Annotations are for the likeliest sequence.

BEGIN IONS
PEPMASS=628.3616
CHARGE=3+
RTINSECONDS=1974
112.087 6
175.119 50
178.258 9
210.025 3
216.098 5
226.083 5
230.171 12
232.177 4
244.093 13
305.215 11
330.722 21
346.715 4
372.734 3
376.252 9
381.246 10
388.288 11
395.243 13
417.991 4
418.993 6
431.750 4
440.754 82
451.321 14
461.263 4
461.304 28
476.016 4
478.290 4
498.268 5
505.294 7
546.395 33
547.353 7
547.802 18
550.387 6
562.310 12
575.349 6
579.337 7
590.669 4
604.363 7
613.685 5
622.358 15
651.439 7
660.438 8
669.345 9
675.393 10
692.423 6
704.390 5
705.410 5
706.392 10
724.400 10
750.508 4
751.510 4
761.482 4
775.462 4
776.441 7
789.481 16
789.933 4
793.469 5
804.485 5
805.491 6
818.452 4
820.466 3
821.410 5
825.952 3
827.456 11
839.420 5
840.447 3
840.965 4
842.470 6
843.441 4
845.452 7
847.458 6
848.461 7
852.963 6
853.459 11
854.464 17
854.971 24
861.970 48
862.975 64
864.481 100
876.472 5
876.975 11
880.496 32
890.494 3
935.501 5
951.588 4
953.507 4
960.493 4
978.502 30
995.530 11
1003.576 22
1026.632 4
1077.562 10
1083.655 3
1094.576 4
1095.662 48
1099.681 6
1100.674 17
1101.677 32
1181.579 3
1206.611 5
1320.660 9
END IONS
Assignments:
| m/z | ion |
|---|---|
| 175.119 | y1 |
| 478.290 | y3 |
| 579.337 | y4 |
| 692.423 | y5 |
| 346.715 | y5^2 |
| 793.469 | y6 |
| 880.496 | y7 |
| 440.754 | y7^2 |
| 995.530 | y8 |
| 498.268 | y8^2 |
| 547.802 | y9^2 |
| 669.345 | y11^2 |
| 590.669 | y12^3 |
| 546.395 | b2 |
| 660.438 | b3 |
| 330.722 | b3^2 |
| 789.481 | b4 |
| 395.243 | b4^2 |
| 1003.576 | b6 |
| 461.263 | y3-17 |
| 562.310 | y4-17 |
| 675.393 | y5-17 |
| 775.462 | y6-18 |
| 776.441 | y6-17 |
| 431.750 | y7-18^2 |
| 978.502 | y8-17 |
| 1077.562 | y9-17 |
| 1206.611 | y10-17 |
| 1320.660 | y11-17 |
| 876.975 | y12-17^2 |
| 761.482 | a4 |
| 622.358 | precursor-18^3 |
| 216.098 | NE-28 internal |
| 226.083 | NE-18 internal |
| 244.093 | NE internal |
| 547.353 | K[TMTpro]N internal |
| 112.087 | imm(R-17) |
| 305.215 | cleaved tag |
Interpretation: IK[TMTpro]NEVDSTLTFRR [99%]
Theoretical neutral mass: 1882.0597 Da; Precursor mass error: +1.7 ppm; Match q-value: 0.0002; Taxon: Mus musculus; Precursor neutral mass: 1882.063 Da; Residues whose order the peaks leave open: F11-R12

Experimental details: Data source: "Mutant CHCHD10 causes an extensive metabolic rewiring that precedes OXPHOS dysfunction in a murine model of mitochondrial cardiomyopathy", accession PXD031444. Sample source (organism): Mus musculus. Cleavage enzyme: trypsin. The measurements used Orbitrap Fusion Lumos as the mass spectrometer and HCD for fragmentation.